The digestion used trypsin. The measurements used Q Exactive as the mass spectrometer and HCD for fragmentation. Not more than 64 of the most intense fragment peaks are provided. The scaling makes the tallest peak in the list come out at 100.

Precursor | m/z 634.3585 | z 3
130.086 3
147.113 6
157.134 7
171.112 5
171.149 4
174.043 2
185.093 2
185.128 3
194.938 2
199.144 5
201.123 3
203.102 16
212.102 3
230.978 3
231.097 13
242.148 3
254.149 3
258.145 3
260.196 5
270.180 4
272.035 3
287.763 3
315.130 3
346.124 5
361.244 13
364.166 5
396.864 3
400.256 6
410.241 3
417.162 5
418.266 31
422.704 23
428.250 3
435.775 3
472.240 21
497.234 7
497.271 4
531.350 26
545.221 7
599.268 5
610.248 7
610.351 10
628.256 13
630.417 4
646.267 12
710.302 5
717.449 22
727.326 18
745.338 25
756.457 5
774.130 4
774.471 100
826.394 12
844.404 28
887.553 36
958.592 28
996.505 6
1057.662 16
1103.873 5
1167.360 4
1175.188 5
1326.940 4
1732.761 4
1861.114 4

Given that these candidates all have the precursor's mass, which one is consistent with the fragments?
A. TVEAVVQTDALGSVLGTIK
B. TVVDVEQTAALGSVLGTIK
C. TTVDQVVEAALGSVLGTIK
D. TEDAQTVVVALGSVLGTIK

The peptide is TEDAQTVVVALGSVLGTIK (D). The counts of b and y ions that match are 11 for A, 11 for B, 11 for C and 18 for D.

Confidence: 0.99
Identified fragments:
m/z 130.086: y1-NH3+
m/z 147.113: y1+
m/z 157.134: int(AL-CO)
m/z 171.112: int(VA)
m/z 171.149: int(VV-CO)
m/z 185.128: int(AL)
m/z 199.144: int(VV)
m/z 201.123: y4-NH3++
m/z 203.102: a2+
m/z 231.097: b2+
m/z 242.148: int(ALG)
m/z 258.145: int(LGS)
m/z 260.196: y2+
m/z 270.180: int(VVA)
m/z 315.130: int(DAQ)
m/z 346.124: b3+
m/z 361.244: y3+
m/z 400.256: y4-H2O+
m/z 417.162: b4+
m/z 418.266: y4+
m/z 428.250: int(QTVV)
m/z 531.350: y5+
m/z 545.221: b5+
m/z 628.256: b6-H2O+
m/z 630.417: y6+
m/z 646.267: b6+
m/z 717.449: y7+
m/z 727.326: b7-H2O+
m/z 745.338: b7+
m/z 756.457: y8-H2O+
m/z 774.471: y8+
m/z 826.394: b8-H2O+
m/z 844.404: b8+
m/z 887.553: y9+
m/z 958.592: y10+
m/z 996.505: b10-H2O+
m/z 1057.662: y11+